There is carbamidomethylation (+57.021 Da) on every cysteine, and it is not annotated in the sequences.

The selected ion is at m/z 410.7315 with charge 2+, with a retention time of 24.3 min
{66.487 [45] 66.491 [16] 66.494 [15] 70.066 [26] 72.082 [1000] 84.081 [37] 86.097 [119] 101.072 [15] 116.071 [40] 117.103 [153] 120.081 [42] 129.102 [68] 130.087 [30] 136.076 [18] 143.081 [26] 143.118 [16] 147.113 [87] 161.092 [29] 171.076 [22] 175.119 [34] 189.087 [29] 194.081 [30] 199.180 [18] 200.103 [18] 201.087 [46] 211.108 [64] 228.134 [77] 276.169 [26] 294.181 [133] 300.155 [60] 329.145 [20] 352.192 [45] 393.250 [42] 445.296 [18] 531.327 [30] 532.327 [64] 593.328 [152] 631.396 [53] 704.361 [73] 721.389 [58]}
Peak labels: y1 +K at 147.113 | y2 +F at 294.181 | y3 +V at 393.250 | y5 +AE at 593.328 | y6 +Q at 721.389 | b2 +VQ at 228.134 | y1-H2O at 129.102 | y1-NH3 at 130.087 | y2-H2O at 276.169 | y6-NH3 at 704.361 | y6-H2O^2 at 352.192 | b2-NH3 at 211.108 | int QA at 200.103 | int AE at 201.087 | int AEV at 300.155 | int QAE at 329.145 | Imm-V at 72.082 | Imm-K-NH3 at 84.081 | Imm-Q at 101.072 | Imm-F at 120.081
Match: VQAEVFK
Confidence: near certain, 99%
Monoisotopic mass: 819.4491 Da
Precursor mass error: -0.7 ppm
Share of listed intensity explained: 72%
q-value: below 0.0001
Protein's organism: Myxococcus xanthus

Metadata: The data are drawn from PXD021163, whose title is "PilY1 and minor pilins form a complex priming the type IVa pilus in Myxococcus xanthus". The sample was obtained from Myxococcus xanthus DK 1622. Sample conditions: strain: DK1622 derivative. Proteolysis was carried out with trypsin. Mass spectrometer: Q Exactive.